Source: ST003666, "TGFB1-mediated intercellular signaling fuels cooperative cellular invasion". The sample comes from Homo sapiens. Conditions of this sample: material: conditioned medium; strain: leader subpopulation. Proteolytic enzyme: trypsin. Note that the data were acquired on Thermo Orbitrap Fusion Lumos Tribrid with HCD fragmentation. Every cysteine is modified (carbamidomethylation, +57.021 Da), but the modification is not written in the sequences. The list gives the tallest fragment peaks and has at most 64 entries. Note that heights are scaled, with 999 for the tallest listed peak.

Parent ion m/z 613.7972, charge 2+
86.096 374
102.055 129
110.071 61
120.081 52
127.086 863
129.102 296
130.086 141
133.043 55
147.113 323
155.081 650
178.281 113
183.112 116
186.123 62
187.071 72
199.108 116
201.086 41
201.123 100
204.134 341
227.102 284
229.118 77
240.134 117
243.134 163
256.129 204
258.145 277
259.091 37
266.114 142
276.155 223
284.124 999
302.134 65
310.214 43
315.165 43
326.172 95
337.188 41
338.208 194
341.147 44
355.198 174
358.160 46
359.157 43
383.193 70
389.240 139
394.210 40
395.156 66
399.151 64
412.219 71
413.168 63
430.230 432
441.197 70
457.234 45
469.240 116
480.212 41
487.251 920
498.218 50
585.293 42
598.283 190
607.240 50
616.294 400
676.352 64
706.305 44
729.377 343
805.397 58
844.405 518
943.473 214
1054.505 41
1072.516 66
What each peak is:
m/z 147.11: y1 +K
m/z 204.13: y2 +G
m/z 430.23: y4 +PE
m/z 487.25: y5 +G
m/z 616.29: y6 +E
m/z 729.38: y7 +I
m/z 844.41: y8 +D
m/z 943.47: y9 +V
m/z 1072.52: y10 +E
m/z 585.29: y11++ +P
m/z 155.08: b2 +GP
m/z 284.12: b3 +E
m/z 383.19: b4 +V
m/z 498.22: b5 +D
m/z 129.10: y1-H2O
m/z 130.09: y1-NH3
m/z 186.12: y2-H2O
m/z 315.17: y3-H2O
m/z 412.22: y4-H2O
m/z 469.24: y5-H2O
m/z 598.28: y6-H2O
m/z 1054.51: y10-H2O
m/z 266.11: b3-H2O
m/z 480.21: b5-H2O
m/z 127.09: a2
m/z 256.13: a3
m/z 355.20: a4
m/z 187.07: int(EG)
m/z 199.11: int(PE-CO)
m/z 201.12: int(EV-CO)
m/z 227.10: int(PE)
m/z 229.12: int(EV)
m/z 243.13: int(IE)
m/z 326.17: int(PEV)
m/z 341.15: int(GPEG)
m/z 358.16: int(DIE)
m/z 413.17: int(EGPE)
m/z 441.20: int(PEVD)
m/z 86.10: imm(L/I)
m/z 102.06: imm(E)
Suggested sequence: GPEVDIEGPEGK
Confidence: secure, 99%
Also possible: none close
Mods: none; Precursor error: -2.3 ppm; Share of listed intensity explained: 82%; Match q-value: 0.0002; Protein match: Neuroblast differentiation-associated protein AHNAK (AHNAK, Q09666); Location: 4490-4501; Organism: Homo sapiens